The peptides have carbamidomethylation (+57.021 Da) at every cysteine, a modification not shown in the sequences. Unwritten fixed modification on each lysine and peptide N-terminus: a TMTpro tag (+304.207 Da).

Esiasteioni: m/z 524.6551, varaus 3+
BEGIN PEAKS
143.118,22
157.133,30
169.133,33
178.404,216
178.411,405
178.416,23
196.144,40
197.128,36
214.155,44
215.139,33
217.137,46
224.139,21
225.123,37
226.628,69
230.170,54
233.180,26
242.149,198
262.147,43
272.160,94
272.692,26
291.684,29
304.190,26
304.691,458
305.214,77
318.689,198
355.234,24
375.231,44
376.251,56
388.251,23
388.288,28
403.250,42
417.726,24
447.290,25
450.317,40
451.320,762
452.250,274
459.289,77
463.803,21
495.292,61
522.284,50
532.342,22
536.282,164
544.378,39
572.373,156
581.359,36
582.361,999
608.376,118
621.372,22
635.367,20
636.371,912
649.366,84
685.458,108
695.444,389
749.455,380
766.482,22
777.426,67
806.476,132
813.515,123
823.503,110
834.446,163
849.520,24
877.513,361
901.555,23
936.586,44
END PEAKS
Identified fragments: 451.320 is y1 +K | 582.361 is y2 +M | 291.684 is y2^2+ | 695.444 is y3 +I | 823.503 is y4 +Q | 936.586 is y5 +L | 452.250 is b1 +M[Oxidation] | 636.371 is b3 +AI | 749.455 is b4 +L | 877.513 is b5 +Q | 806.476 is y4-17 | 459.289 is b2-64 | 572.373 is b3-64 | 685.458 is b4-64 | 813.515 is b5-64 | 495.292 is a2 | 608.376 is a3 | 849.520 is a5 | 214.155 is internal-LQ-28 | 242.149 is internal-LQ | 355.234 is internal-ILQ | 305.214 is intact tag
Assignment: M[Oxidation]AILQIMK
Confidence: very high, 99%
Modified residues: oxidation on M1
Molecular formula: C58[13C]14H128N12[15N]4O17S2
Theoretical neutral mass: 1570.9436 Da
Mass error: -0.1 ppm
Backbone bonds with an ion: 6 of 7
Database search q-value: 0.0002
Observed mass: 1570.943 Da

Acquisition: Material from Homo sapiens was analysed. Experimental condition: strain: HCT116; material: cell lysate; extract: soluble fraction after 48-58 °C heat gradient; multiplexed treatments: water control, O-acetyl-ADP-ribose, ADP-ribose, nicotinamide, NAD, AMP (1 mM each). Proteins were subjected to digestion with trypsin. Fragmentation by HCD; spectra measured on Orbitrap Fusion Lumos.